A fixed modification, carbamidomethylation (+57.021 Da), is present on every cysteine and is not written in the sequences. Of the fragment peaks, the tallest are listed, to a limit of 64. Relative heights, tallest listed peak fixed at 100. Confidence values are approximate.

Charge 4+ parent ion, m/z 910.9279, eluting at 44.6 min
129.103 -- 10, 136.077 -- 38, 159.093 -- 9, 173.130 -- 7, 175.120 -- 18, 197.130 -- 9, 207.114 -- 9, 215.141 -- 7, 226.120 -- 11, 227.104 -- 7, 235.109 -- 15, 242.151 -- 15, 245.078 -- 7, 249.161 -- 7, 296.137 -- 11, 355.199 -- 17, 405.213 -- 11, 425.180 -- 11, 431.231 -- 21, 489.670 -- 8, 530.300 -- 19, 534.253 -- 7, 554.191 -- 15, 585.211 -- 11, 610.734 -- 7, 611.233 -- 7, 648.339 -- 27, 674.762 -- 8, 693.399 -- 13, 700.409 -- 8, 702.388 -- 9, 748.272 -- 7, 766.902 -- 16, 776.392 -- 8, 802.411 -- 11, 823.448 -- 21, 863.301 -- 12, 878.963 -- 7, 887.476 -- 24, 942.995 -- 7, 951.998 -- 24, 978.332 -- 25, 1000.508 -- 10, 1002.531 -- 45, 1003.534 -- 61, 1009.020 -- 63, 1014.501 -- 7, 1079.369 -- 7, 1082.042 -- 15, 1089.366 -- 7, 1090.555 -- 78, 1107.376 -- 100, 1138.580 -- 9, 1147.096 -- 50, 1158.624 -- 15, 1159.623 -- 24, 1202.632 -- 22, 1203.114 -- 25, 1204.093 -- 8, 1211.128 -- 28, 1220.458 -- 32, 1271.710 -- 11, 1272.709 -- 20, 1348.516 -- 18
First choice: SAHECYDDEIQLYNEQIETLRKEIEETER (prob. 99%)
Molecular formula: C153H238N42O59S
Share of listed intensity explained: 63%
Backbone bonds with an ion: 19 of 28
Protein: Filensin (BFSP1, Q12934)
Location: 255-283
Organism: Homo sapiens
Residues the ladder does not order: S1-H3, T19-E25, T27-E28
Matched peaks: {"immonium Y": 136.077, "y1": 175.120, "internal TL-H2O": 197.130, "internal TL": 215.141, "internal IQ": 242.151, "internal DE": 245.078, "b3": 296.137, "y3": 405.213, "b4": 425.180, "b8^2": 489.670, "y4": 534.253, "b9^2": 554.191, "b5": 585.211, "b10^2": 610.734, "b10^2 M+1": 611.233, "b11^2": 674.762, "y11^2": 702.388, "b6": 748.272, "y12^2": 766.902, "y13^2": 823.448, "b7": 863.301, "y14-NH3^2": 878.963, "y14^2": 887.476, "y15-H2O^2": 942.995, "y15^2": 951.998, "b8": 978.332, "y16-NH3^2": 1000.508, "y16^2": 1009.020, "y17-NH3^2": 1082.042, "b9-H2O": 1089.366, "y17^2": 1090.555, "b9": 1107.376, "y18-NH3^2": 1138.580, "y18^2": 1147.096, "y19^2": 1211.128, "b10": 1220.458, "b11": 1348.516}

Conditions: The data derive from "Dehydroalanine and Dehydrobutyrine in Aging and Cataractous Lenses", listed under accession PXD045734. The material is from Homo sapiens. Experimental condition: material: lens fiber cells; extract: urea-insoluble fraction. enzyme=trypsin. Instrument: Q Exactive, HCD.